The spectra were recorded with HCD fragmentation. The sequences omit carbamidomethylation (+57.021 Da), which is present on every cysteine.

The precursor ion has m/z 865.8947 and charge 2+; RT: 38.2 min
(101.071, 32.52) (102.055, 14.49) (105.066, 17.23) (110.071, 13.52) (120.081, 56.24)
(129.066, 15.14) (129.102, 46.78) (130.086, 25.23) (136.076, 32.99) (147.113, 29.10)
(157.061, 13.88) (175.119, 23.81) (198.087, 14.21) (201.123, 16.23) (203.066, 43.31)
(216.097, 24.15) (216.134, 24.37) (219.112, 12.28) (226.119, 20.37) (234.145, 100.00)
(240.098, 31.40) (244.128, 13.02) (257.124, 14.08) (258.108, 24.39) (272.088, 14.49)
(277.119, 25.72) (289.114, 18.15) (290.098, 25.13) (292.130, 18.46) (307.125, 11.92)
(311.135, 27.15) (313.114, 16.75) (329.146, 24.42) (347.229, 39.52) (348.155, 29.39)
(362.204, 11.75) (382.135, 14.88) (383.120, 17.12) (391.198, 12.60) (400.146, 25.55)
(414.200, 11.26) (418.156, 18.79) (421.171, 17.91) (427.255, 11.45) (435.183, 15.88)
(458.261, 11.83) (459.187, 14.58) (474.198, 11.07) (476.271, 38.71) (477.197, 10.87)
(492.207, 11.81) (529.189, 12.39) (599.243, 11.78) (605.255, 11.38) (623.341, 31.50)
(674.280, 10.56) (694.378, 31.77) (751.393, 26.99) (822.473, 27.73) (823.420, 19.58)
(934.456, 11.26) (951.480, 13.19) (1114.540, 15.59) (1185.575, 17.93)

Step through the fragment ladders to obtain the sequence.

Precursor m/z 865.8947 at 2+ works out to 1729.775 Da neutral mass.

The y ladder begins at 19.018 (water plus a proton) and is read from the C-terminus:
y1 147.113: +128.095 = K
y2 234.145: +87.032 = S
y3 347.229: +113.084 = L/I
y4 476.271: +129.042 = E
y5 623.341: +147.070 = F
y6 694.378: +71.037 = A
y7 823.420: +129.042 = E
y8 951.480: +128.060 = Q
y9 1114.540: +163.060 = Y
y10 1185.575: +71.035 = A
Step from the last y ion to MH+: 545.21 = a stretch of undetermined residues

b ladder from the N-terminus, baseline proton = 1.007:
b2 203.066: +202.059 = a mass that would fit A + M, or D + S
b3 290.098: +87.032 = S
b4 418.156: +128.058 = Q

b 418.156 plus y 1185.575 differs from the neutral mass plus two protons by 128.06 = Q

The steps fix {202.059}SQQAYQEAFELSK, where a mass stands for residues that they leave open. L = Leu or Ile.

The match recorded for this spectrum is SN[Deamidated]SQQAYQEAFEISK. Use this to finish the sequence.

202.059 Da is SN[Deamidated], whose residues add up to 202.059.
Its calculated mass is 1729.780 Da, and the precursor gives 1729.775.

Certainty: confident, 99%
Labelled peaks: 101.071 (imm(Q)) | 102.055 (imm(E)) | 120.081 (imm(F)) | 129.102 (y1-H2O) | 130.086 (y1-NH3) | 136.076 (imm(Y)) | 147.113 (y1) | 198.087 (internal-SQ-H2O) | 201.123 (internal-IS) | 203.066 (b2) | 216.097 (internal-SQ) | 216.134 (y2-H2O) | 219.112 (internal-AF) | 234.145 (y2) | 240.098 (internal-QE-H2O) | 257.124 (internal-QQ) | 258.108 (internal-QE) | 272.088 (b3-H2O) | 277.119 (internal-FE) | 290.098 (b3) | 292.130 (internal-YQ) | 311.135 (internal-QEA-H2O) | 329.146 (internal-QEA) | 347.229 (y3) | 348.155 (internal-EAF) | 400.146 (b4-H2O) | 418.156 (b4) | 421.171 (internal-YQE) | 458.261 (y4-H2O) | 476.271 (y4) | 477.197 (internal-EAFE) | 492.207 (internal-AYQE) | 529.189 (b5-NH3) | 599.243 (b6-H2O) | 623.341 (y5) | 694.378 (y6) | 823.420 (y7) | 934.456 (y8-NH3) | 951.480 (y8) | 1114.540 (y9) | 1185.575 (y10)